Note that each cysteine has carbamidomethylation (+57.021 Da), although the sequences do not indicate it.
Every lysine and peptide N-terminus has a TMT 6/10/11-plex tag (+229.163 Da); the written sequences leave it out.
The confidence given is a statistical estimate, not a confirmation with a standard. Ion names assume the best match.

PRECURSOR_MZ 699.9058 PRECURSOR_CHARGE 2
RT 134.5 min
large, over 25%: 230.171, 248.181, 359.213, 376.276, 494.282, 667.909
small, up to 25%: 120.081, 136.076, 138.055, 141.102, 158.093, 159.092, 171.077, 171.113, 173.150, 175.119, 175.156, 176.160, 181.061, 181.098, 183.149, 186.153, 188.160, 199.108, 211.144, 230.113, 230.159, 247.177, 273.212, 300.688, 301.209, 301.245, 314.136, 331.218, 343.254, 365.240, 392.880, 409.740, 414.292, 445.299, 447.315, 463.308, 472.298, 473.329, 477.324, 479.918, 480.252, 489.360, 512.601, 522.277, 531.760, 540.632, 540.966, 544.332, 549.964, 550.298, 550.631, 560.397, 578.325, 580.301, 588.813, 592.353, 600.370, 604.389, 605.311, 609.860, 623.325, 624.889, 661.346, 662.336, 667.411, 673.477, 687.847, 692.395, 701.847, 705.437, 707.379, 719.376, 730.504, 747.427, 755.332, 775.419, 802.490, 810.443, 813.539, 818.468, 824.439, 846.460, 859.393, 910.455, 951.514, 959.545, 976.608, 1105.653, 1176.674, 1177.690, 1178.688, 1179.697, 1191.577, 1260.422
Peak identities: 376.28 -> y1 +K; 489.36 -> y2 +I; 560.40 -> y3 +A; 673.48 -> y4 +L; 730.50 -> y5 +G; 359.21 -> b1 +E; 522.28 -> b2 +Y; 910.46 -> b6; 813.54 -> y6-CH4SO; 976.61 -> y7-CH4SO; 605.31 -> b3-CH4SO; 662.34 -> b4-CH4SO; 775.42 -> b5-CH4SO; 846.46 -> b6-CH4SO; 959.55 -> b7-CH4SO; 331.22 -> a1; 494.28 -> a2; 667.91 -> prec-CH4SO²⁺; 136.08 -> imm. Y; 230.17 -> tag ion
Top hit: EYM[+15.9949]GLAIK, probability 99%
Modifications: oxidation on M3
Chemical formula: C58[13C]8H109N11[15N]2O17S
Monoisotopic mass: 1397.7994 Da
Explained intensity: 51%
Bonds covered: 7 of 7
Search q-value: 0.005
Measured neutral mass: 1397.797 Da

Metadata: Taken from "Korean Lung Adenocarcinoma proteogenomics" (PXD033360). This sample is of Homo sapiens origin. The sample: material: lung tissue; clinical group: never-smoker lung adenocarcinoma without EGFR or ALK alteration; extract: tryptic peptides, high-pH reversed-phase fraction, global proteome; fraction: 23. The proteins had been digested by trypsin. Run on Q Exactive, fragmented with HCD.